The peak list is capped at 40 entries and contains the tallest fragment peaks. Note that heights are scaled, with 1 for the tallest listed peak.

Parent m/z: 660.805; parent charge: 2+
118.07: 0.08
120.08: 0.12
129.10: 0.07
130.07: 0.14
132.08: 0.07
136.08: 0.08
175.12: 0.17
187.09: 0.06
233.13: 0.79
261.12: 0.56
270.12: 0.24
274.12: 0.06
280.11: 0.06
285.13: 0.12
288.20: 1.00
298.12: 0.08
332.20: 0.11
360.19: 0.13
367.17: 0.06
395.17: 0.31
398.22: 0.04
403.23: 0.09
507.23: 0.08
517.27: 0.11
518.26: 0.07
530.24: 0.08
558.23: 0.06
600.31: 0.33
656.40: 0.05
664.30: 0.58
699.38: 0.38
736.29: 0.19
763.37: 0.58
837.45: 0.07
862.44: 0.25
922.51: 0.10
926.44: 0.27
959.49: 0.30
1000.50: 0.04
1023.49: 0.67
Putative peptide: [Gln->pyro-Glu]-QWPYVM[Oxidation]NDLR
Posterior probability: 0.99
Chemical formula: C60H85N15O17S; Bonds covered: 8 of 9; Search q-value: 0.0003; Organism: Brachypodium distachyon; Measured neutral mass: 1319.595 Da; Order not shown by the fragments: Q1-W2
Labelled peaks:
m/z 136.08: imm. Y
m/z 175.12: y1
m/z 233.13: PY-28 internal
m/z 261.12: PY internal
m/z 270.12: a2
m/z 280.11: b2-18
m/z 288.20: y2
m/z 298.12: b2
m/z 360.19: PYV internal
m/z 367.17: a3
m/z 395.17: b3
m/z 403.23: y3
m/z 507.23: PYVM[Oxidation] internal
m/z 517.27: y4
m/z 530.24: a4
m/z 558.23: b4
m/z 600.31: y5-64
m/z 664.30: y5
m/z 699.38: y6-64
m/z 736.29: PYVM[Oxidation]ND internal
m/z 763.37: y6
m/z 862.44: y7-64
m/z 926.44: y7
m/z 959.49: y8-64
m/z 1023.49: y8

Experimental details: Species of origin: Brachypodium distachyon. Conditions of this sample: material: leaf; health: healthy; extract: co-immunoprecipitation eluate, in-gel trypsin digest. Protease: trypsin. Acquisition instrument: Q Exactive HF. Fragments with a clear isotope pattern were recalculated as singly charged ions.